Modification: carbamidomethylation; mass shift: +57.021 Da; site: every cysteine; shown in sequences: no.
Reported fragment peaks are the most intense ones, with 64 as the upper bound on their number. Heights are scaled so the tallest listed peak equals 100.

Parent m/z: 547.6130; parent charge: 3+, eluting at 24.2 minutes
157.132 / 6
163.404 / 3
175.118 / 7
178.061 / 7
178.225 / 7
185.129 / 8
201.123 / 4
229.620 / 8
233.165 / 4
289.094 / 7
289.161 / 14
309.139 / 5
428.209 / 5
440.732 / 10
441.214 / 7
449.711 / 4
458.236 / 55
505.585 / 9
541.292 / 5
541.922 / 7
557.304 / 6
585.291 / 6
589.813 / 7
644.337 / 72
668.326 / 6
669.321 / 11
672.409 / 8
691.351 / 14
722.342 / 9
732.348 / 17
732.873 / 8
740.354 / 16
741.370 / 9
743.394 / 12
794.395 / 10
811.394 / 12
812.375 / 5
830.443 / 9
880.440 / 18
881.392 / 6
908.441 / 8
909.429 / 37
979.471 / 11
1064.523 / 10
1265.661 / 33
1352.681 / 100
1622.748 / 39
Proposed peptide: TPSAAPSGAASVSVPADR, 99%
Mods: none; Theoretical neutral mass: 1639.8166 Da; Error: +0.4 ppm; Matched intensity: 35%; Cleavages seen: 9 of 17; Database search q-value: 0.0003; From protein: Dihydrolipoamide acetyltransferase component of pyruvate dehydrogenase complex (Dbct, Q9VXY3); Position in protein: 216-233; Neutral mass: 1639.817 Da; Order taken from the database: T1-A5, P6-G8, P15-D17
Identified fragments:
m/z 175.12: y_1
m/z 229.62: y_4(2+)
m/z 428.21: b_5
m/z 441.21: y_4-17
m/z 458.24: y_4
m/z 557.30: y_5
m/z 644.34: y_6
m/z 669.32: b_8
m/z 722.34: b_9-18
m/z 740.35: b_9
m/z 743.39: y_7
m/z 811.39: b_10
m/z 830.44: y_8
m/z 979.47: b_12-18

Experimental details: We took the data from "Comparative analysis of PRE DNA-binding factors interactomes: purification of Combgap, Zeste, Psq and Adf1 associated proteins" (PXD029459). The sample analysed here came from Drosophila melanogaster. Recorded for this sample: strain: S2 cells; material: nuclear extract; extract: immunoprecipitation eluate. Proteolysis: trypsin. Spectra from Orbitrap Fusion Lumos.